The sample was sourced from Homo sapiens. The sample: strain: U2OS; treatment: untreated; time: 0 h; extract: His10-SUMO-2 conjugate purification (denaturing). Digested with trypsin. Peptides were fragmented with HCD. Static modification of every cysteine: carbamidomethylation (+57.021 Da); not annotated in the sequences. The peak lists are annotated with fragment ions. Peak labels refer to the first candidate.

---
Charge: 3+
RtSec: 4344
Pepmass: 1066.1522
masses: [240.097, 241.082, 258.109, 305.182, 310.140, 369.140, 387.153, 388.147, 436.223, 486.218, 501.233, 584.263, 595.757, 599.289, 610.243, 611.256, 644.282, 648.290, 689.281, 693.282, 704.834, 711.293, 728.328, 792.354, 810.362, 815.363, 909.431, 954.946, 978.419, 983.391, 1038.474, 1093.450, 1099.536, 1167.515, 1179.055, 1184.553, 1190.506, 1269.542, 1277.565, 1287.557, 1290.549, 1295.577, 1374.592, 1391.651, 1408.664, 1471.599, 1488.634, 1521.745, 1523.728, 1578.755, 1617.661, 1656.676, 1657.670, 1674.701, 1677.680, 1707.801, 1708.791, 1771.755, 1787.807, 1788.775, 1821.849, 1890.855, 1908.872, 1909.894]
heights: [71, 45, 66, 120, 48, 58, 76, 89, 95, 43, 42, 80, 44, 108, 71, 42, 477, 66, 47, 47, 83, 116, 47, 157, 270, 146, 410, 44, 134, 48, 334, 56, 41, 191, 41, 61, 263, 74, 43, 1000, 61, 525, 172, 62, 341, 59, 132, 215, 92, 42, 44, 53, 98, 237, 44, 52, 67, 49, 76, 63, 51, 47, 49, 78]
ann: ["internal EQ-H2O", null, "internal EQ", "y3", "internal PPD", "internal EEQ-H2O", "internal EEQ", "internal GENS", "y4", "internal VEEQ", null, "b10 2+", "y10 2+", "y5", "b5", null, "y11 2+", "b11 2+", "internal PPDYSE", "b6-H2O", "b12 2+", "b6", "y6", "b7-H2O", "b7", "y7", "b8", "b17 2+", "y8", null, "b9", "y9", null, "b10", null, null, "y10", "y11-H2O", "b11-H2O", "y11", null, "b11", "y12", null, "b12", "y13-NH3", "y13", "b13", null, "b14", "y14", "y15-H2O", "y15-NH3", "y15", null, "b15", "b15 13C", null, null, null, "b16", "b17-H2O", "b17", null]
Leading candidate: DIDHETVVEEQIIGENSPPDYSEYMTGK via the M+1 peak (0.90)
PTMs: none
Explained intensity: 89%
Source protein: Transcriptional repressor protein YY1 (YY1, P25490)
Protein's organism: Homo sapiens
Order taken from the database: D1-E5, T26-K28